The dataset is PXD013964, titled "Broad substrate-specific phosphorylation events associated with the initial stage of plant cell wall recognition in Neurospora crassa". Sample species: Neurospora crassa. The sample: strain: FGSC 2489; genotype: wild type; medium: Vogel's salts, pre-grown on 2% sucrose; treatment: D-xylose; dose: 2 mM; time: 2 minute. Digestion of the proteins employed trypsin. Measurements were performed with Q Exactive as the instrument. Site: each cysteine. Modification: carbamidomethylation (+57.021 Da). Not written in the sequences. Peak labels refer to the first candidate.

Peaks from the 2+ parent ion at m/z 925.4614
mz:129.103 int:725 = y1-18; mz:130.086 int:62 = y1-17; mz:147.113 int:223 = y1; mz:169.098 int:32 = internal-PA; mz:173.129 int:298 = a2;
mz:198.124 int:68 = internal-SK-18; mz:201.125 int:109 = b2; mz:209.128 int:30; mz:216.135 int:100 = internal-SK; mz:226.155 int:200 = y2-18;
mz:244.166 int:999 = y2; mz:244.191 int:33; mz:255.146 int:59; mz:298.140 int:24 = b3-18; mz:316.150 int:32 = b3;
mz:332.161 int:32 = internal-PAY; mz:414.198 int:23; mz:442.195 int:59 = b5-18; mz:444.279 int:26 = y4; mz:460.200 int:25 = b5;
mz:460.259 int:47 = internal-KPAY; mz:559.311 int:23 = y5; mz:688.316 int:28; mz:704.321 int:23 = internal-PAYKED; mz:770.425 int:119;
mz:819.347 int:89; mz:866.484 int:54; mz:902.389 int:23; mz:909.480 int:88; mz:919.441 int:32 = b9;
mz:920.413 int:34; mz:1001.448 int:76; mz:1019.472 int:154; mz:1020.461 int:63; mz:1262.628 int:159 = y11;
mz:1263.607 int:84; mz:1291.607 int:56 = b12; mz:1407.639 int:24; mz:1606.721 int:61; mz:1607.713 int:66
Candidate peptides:
* SLDGSKPAYKEDDTVPK [almost certain]
Formula: C80H128N20O30
Calculated mass: 1848.9105 Da
Precursor mass error: -1.2 ppm
Protein: Glucose-6-phosphate 1-dehydrogenase (NCU09111, Q7RV86)
Protein positions: 297-313
Organism: Neurospora crassa
Neutral mass: 1848.908 Da
Stretches of unproven order: S1-L2, G4-S5, P7-Y9, K10-D12, T14-V15